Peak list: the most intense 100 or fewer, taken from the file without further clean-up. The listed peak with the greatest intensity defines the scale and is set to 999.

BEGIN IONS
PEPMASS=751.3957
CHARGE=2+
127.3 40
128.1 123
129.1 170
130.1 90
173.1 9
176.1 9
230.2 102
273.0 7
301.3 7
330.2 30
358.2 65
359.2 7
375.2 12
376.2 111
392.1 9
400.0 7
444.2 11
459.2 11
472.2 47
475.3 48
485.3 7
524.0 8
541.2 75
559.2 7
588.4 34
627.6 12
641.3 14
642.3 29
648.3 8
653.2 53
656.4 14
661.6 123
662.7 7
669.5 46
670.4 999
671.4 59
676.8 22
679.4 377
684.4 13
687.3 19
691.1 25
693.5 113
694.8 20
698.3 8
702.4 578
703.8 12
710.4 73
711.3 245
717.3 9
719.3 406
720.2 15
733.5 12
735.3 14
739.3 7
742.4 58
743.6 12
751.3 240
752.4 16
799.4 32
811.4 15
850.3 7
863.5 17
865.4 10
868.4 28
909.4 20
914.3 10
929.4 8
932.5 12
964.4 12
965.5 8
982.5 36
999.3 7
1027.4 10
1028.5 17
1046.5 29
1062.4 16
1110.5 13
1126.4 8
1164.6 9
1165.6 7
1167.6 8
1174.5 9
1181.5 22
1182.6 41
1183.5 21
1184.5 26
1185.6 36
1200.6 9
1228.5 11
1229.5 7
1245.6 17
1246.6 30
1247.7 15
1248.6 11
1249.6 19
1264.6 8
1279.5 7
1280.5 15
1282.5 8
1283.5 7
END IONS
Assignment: (tmt)-QNS(ph)QM(ox)IVK(tmt)
Certainty: 99%
Formula: C55[13C]8H111N14[15N]2O21PS; Mass error: -0.6 ppm; Share of listed intensity explained: 20%; Protein match: Unconventional myosin-XVIIIa (MYO18A, Q92614); Protein positions: 130-137; Species: Homo sapiens; Measured neutral mass: 1500.777 Da; Residues whose order the peaks leave open: Q1-N2, S3-M5
Peak assignments: 376.2: y1, 475.3: y2, 588.4: y3, 472.2: b2, 1046.5: y7-H3PO4, 541.2: b3-H3PO4, 669.5: b4-H3PO4, 929.4: b6-H3PO4, 1028.5: b7-H3PO4, 330.2: a1, 702.4: p-H3PO4 2+, 742.4: p-H2O 2+

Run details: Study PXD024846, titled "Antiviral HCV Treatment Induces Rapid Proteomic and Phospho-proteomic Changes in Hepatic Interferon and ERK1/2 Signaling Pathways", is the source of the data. The specimen is from Homo sapiens. Conditions of this sample: material: liver biopsy; clinical group: chronic hepatitis C virus infection; treatment: before and after direct-acting antiviral therapy mixed in TMT plex. The instrument in this experiment was Orbitrap Fusion. Fragment masses are of low resolution, good to about 0.5 m/z.